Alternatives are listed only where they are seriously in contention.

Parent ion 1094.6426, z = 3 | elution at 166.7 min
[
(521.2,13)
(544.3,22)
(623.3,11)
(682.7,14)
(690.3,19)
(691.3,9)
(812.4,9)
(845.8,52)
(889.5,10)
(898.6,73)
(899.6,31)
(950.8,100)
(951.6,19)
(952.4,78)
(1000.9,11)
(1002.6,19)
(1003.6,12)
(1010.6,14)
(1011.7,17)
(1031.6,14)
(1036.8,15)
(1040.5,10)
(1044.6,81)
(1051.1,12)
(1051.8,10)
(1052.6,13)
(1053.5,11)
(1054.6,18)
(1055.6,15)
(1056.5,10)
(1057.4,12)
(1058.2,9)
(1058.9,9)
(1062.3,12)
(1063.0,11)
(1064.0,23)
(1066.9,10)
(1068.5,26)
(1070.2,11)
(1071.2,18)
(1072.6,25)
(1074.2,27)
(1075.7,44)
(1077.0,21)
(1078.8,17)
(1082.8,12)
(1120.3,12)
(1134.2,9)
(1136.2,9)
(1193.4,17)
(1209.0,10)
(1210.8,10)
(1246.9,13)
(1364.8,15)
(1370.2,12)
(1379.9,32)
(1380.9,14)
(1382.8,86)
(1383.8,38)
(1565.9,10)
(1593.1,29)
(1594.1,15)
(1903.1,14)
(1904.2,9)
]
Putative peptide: (tmt)-NLLEISGPETVPLPNVPSIALPSK(ac)PAK(tmt)
Probability correct: 90%
Could also be: n/a
Monoisotopic mass: 3280.9052 Da
Precursor error: +0.2 ppm
Matched intensity: 46%
Backbone bonds with an ion: 8 of 26
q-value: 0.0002
Protein match: Charged multivesicular body protein 4b (CHMP4B, Q9H444)
Species: Homo sapiens
Observed mass: 3280.906 Da
Stretches of unproven order: N1-E9, T10-V11, P12-V16, S18-I19, P22-K24, P25-K27
Fragment matches: 544.3 y3, 845.8 y14++ or b14++, 898.6 y6, 950.8 y16++, 952.4 b16++, 1000.9 b17++, 1011.7 y7, 1051.1 y18++, 1082.8 y8, 1136.2 b20++, 1364.8 b11-H2O, 1370.2 b24++, 1379.9 y11, 1380.9 y11 isotope, 1382.8 b11, 1383.8 b11 isotope, 1593.1 y13 or b13, 1903.1 b16, 1904.2 b16 isotope

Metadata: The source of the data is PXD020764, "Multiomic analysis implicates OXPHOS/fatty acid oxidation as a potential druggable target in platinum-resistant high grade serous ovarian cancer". Species sampled: Homo sapiens. The sample: material: cells; health: high grade serous ovarian cancer; extract: acetyl-lysine peptide enrichment (acetylome); multiplexed conditions: cell line pairs (platinum-sensitive and resistant), carboplatin 8 h, 24 h or vehicle, plus bridge channel. Digestion of the proteins employed trypsin. Instrument used: Orbitrap Fusion. Fragmentation used: CID. Fragment masses are of low resolution, good to about 0.5 m/z.